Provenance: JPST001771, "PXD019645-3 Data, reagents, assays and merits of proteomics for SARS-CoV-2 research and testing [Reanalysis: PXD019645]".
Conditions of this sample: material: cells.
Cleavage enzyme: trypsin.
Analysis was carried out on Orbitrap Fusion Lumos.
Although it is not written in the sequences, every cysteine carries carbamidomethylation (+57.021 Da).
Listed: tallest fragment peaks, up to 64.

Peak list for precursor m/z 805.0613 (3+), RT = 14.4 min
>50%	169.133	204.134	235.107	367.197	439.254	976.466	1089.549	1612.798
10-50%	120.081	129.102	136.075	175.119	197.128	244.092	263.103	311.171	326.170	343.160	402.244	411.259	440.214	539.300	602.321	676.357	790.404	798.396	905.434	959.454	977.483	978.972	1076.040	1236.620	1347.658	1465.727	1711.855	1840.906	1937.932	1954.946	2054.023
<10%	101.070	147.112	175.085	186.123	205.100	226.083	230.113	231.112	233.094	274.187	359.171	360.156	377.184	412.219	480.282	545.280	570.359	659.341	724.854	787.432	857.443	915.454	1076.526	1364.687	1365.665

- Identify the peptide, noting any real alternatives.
  DFPVNEVFTQFLADNHHQVR, 0.99

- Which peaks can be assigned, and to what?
  101.070 (Q immonium), 120.081 (F immonium), 169.133 (internal PV-CO), 175.119 (y1), 197.128 (internal PV), 226.083 (internal NE-H2O), 230.113 (internal TQ), 235.107 (a2), 244.092 (internal NE), 263.103 (b2), 274.187 (y2), 311.171 (internal PVN), 343.160 (internal VNE), 359.171 (internal FTQ-H2O), 360.156 (b3), 377.184 (internal FTQ), 402.244 (y3), 440.214 (internal PVNE), 539.300 (y4), 545.280 (y9²⁺), 659.341 (y5-NH3), 676.357 (y5), 724.854 (y12-NH3²⁺), 790.404 (y6), 798.396 (y13-NH3²⁺), 905.434 (y7), 959.454 (y8-NH3), 976.466 (y8), 1076.040 (y18²⁺), 1089.549 (y9), 1236.620 (y10), 1347.658 (y11-NH3), 1364.687 (y11), 1465.727 (y12), 1612.798 (y13), 1711.855 (y14), 1840.906 (y15), 1937.932 (y16-NH3), 1954.946 (y16), 2054.023 (y17)

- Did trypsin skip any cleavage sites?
  There are none.

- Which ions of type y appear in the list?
  y1, y2, y3, y4, y5, y6, y7, y8, y9, y10, y11, y12, y13, y14, y15, y16, y17 and y18.

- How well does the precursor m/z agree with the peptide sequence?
  Error +0.4 ppm vs. calculated m/z 805.0610.